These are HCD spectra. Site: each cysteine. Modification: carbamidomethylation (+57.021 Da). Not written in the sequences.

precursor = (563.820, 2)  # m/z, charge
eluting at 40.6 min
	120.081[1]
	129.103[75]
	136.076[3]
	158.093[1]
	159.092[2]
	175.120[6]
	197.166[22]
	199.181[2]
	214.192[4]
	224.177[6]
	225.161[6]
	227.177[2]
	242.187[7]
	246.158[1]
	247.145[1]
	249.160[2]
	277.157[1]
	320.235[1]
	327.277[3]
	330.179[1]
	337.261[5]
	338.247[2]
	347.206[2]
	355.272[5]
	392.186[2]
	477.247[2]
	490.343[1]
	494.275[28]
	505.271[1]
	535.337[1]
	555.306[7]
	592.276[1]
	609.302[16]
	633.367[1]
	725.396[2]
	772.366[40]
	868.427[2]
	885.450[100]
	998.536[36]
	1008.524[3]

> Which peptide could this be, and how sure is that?
1. KILYDFTAR - 0.99

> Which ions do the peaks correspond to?
y1 +R	175.120
y2 +A	246.158
y3 +T	347.206
y4 +F	494.275
y5 +D	609.302
y6 +Y	772.366
y7 +L	885.450
y8 +I	998.536
b2 +KI	242.187
b3 +L	355.272
b5 +YD	633.367
y1-NH3	158.093
y3-NH3	330.179
y4-NH3	477.247
y5-NH3	592.276
y7-NH3	868.427
b2-H2O	224.177
b2-NH3	225.161
b3-H2O	337.261
b3-NH3	338.247
a2	214.192
a3	327.277
precursor-NH3++	555.306
int IL-CO	199.181
int IL	227.177
int LY-CO	249.160
int LY	277.157
int LYD	392.186
int ILYD	505.271
immonium F	120.081
immonium Y	136.076

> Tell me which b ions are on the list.
b2, b3 and b5.

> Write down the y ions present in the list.
y1, y2, y3, y4, y5, y6, y7 and y8.

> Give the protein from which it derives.
Epidermal growth factor receptor kinase substrate 8-like protein 2 (EPS8L2, Q9H6S3), residues 498 to 506.